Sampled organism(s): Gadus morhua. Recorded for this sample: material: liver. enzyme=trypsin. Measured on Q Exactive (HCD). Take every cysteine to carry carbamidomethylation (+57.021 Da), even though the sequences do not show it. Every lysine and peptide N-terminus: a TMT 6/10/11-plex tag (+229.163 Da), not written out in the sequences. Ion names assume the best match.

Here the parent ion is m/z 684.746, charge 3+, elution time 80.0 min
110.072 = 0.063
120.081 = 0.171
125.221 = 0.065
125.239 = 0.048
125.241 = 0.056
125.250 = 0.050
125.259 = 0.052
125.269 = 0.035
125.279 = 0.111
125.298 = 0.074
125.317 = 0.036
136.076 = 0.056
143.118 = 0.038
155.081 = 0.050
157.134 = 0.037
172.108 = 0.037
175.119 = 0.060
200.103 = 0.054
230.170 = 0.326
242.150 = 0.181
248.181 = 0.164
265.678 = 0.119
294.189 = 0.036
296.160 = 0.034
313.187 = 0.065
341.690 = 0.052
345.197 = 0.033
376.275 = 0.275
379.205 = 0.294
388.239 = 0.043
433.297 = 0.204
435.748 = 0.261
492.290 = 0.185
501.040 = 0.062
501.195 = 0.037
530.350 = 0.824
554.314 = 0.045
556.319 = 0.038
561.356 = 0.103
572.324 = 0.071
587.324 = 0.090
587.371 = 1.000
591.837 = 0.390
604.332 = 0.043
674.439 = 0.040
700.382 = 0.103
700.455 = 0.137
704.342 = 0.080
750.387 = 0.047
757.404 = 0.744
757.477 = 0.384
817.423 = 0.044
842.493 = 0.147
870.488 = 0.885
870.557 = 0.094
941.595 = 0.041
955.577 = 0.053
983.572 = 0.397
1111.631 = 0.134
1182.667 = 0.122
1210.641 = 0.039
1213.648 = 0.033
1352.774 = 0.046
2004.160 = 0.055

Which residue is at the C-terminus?
The residue is lysine (K).

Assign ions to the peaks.
y4 (587.371), b7 (870.488), y3 (530.350), b6 (757.404), b8 (983.572), y6 (757.477), whole tag (230.170), y1 (376.275), y2 (433.297), internal-LQ (242.150), a7 (842.493), y5 (700.455), b9 (1111.631), b10 (1182.667), y3++ (265.678), b5 (700.382), y7 (870.557), b4 (572.324), internal-LQA (313.187), internal-QA (200.103), a8 (955.577), internal-GP (155.081), b12 (1352.774), b4-H2O (554.314), b2 (388.239), y8 (941.595), internal-QA-CO (172.108), y4++ (294.189)

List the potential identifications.
TGPSQGLLQALGLGPGK (99%)

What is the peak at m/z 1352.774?
The peak at m/z 1352.774 belongs to b12, i.e. the first 12 residues (TGPSQGLLQALG), charge 1+.

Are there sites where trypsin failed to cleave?
It has none.

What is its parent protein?
Acetylserotonin O-methyltransferase-like (ASMTL, A0A8C5CV78), residues 623 to 639.

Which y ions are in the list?
y1, y2, y3, y4, y5, y6, y7 and y8.